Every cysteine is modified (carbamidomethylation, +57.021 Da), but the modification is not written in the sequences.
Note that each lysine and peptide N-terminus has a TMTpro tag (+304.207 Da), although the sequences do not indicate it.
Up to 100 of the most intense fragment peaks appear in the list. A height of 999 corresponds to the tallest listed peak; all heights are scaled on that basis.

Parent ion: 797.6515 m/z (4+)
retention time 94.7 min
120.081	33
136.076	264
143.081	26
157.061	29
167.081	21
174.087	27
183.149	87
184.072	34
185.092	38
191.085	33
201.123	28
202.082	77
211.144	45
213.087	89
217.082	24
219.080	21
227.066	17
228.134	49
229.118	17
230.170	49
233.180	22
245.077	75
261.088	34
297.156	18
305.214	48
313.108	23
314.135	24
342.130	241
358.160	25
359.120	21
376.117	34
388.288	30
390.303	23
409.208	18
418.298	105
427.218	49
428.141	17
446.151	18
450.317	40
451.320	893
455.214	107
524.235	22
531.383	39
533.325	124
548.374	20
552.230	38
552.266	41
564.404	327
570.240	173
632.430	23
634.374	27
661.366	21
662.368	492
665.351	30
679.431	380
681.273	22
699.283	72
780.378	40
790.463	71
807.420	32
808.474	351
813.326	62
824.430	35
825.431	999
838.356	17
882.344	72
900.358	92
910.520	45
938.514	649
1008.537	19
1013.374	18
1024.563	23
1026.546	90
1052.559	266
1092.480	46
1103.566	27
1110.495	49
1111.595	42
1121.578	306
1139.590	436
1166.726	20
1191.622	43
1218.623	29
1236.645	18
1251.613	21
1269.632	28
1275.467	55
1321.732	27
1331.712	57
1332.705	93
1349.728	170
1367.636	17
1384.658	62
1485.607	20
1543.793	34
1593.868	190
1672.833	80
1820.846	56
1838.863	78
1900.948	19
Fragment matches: 136.076 Imm-Y, 167.081 internal SP-H2O, 174.087 internal NS-CO, 183.149 internal PL-CO, 184.072 internal NS-H2O, 185.092 internal SP, 191.085 internal SM-CO, 201.123 internal ID-CO, 202.082 internal NS, 211.144 internal PL, 213.087 internal PD, 217.082 internal DE-CO, 219.080 internal SM, 227.066 internal DE-H2O, 228.134 internal LN, 229.118 internal ID, 245.077 internal DE, 261.088 internal ME, 305.214 tag ion, 342.130 internal PDE, 358.160 internal DEI, 359.120 internal DEN, 376.117 internal MED, 390.303 a1, 418.298 b1, 446.151 internal DENS, 451.320 y1, 455.214 internal LPDE, 533.325 b2, 552.266 internal PLPDE, 564.404 y2, 570.240 internal PDEID, 634.374 a3, 662.368 b3, 665.351 internal PLPDEI, 679.431 y3, 699.283 internal PDEIDE, 790.463 y4-H2O, 807.420 b4-H2O, 808.474 y4, 825.431 b4, 910.520 a5, 938.514 b5, 1008.537 y6-H2O, 1024.563 a6, 1026.546 y6, 1052.559 b6, 1111.595 a7, 1121.578 b7-H2O, 1139.590 b7, 1218.623 b8-H2O, 1236.645 b8, 1251.613 y8-H2O, 1269.632 y8, 1321.732 a9, 1331.712 b9-H2O, 1332.705 b9-NH3, 1349.728 b9, 1367.636 y9-NH3, 1384.658 y9, 1543.793 b11-H2O, 1672.833 b12-H2O, 1820.846 y13-H2O, 1838.863 y13, 1900.948 b14-H2O
Likeliest peptide: LDEYLNSPLPDEIDENSMEDIK 99%
Calculated mass: 3186.5775 Da
Explained intensity: 86%
Protein: Chloride intracellular channel protein (Clic4, G3V8C4)
Protein positions: 151-172

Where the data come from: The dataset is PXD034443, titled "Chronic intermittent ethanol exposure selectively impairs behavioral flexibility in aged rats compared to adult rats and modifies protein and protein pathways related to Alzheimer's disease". Sample source (organism): Rattus norvegicus. Sample conditions: material: hippocampus; time: young adult (8 weeks old at start); tmt mix: ethanol gavage and water gavage rats; fraction: 15. The peptides result from digestion with trypsin. Spectrometer: Q Exactive HF.